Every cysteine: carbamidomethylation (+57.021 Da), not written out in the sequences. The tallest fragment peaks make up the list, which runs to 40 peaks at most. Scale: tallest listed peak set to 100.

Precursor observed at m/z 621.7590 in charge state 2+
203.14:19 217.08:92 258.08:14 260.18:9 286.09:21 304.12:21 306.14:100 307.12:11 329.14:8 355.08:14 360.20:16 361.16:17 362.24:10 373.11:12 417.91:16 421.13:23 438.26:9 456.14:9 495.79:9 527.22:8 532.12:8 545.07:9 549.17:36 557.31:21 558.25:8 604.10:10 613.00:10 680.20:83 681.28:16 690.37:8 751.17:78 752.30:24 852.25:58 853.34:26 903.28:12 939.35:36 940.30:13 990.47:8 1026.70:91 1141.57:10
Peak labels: y2 at 306.14; y3 at 421.13; y4 at 549.17; y5 at 680.20; y6 at 751.17; y7 at 852.25; y8 at 939.35; b2 at 217.08; b3 at 304.12; y4-NH3 at 532.12; b3-H2O at 286.09; b4-H2O at 373.11; prec-H2O²⁺ at 613.00; y5 isotope at 681.28; y6 isotope at 752.30; y7 isotope at 853.34; y8 isotope at 940.30
Putative peptide: TDSSTAMQDMR - confident, 99%
Modifications: none | Elemental formula: C46H79N15O21S2 | Theoretical neutral mass: 1241.5016 Da | Precursor error: +1.5 ppm | Intensity explained: 66% | Backbone bonds with an ion: 8 of 10 | Source protein: Uncharacterized protein YtxH (ytxH, P40780) | Protein's organism: Bacillus subtilis | Precursor neutral mass: 1241.503 Da | Residues the ladder does not order: T1-D2, M10-R11

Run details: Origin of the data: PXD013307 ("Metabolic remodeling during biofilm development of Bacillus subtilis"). Species of origin: Bacillus subtilis subsp. subtilis NCIB 3610 = ATCC 6051 = DSM 10. Digestion was done with trypsin. The fragmentation method was HCD. Fragments were measured at unit resolution, so match them within 0.5 m/z.